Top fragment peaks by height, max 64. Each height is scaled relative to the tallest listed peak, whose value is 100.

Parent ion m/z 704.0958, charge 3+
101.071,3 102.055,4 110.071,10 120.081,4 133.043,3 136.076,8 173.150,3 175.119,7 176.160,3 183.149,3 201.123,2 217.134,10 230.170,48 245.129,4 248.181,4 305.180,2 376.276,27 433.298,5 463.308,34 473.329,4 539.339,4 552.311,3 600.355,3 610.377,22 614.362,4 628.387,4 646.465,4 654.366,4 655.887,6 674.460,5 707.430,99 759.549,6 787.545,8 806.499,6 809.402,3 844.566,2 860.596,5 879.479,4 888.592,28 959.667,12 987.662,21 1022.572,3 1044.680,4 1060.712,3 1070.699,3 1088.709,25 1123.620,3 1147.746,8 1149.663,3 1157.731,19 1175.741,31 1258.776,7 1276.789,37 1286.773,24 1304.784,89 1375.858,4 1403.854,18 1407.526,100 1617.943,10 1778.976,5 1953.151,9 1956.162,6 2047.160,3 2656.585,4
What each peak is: 376.28 y1 +K[TMT6plex], 463.31 y2 +S, 610.38 y3 +F, 707.43 y4 +P, 806.50 y5 +V, 1022.57 y7 +SE, 1123.62 y8 +T, 674.46 b2 +[TMT6plex]-SK[TMT6plex], 787.55 b3 +I, 888.59 b4 +T, 987.66 b5 +V, 1088.71 b6 +T, 1175.74 b7 +S, 1304.78 b8 +E, 1403.85 b9 +V, 1070.70 b6-18, 1157.73 b7-18, 1286.77 b8-18, 646.47 a2, 759.55 a3, 860.60 a4, 959.67 a5, 1060.71 a6, 1147.75 a7, 1276.79 a8, 1375.86 a9, 201.12 internal TV, 217.13 internal PF-28, 245.13 internal PF, 102.06 Imm-E, 120.08 Imm-F, 230.17 whole tag
Peptide: [TMT6plex]-SK[TMT6plex]ITVTSEVPFSK[TMT6plex] (confidence 99%)
Modifications: a TMT 6/10/11-plex tag on the N-terminus, a TMT 6/10/11-plex tag on K2 and a TMT 6/10/11-plex tag on K13
Elemental formula: C88[13C]12H167N18[15N]3O27
Error: +0.1 ppm
Cleavages seen: 11 of 12
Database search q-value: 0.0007
Observed mass: 2109.266 Da
Order not fixed by the main ion series: S1-K2

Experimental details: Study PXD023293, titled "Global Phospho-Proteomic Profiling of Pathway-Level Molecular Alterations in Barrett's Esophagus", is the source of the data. The sample material stems from Homo sapiens. Conditions of this sample: material: esophageal biopsy; multiplexed: Barrett's esophagus, paired adjacent normal and non-Barrett's control biopsies. enzyme=trypsin. Instrument of acquisition: Q Exactive HF-X. Charge deconvolution was applied to those fragments whose charge was readable.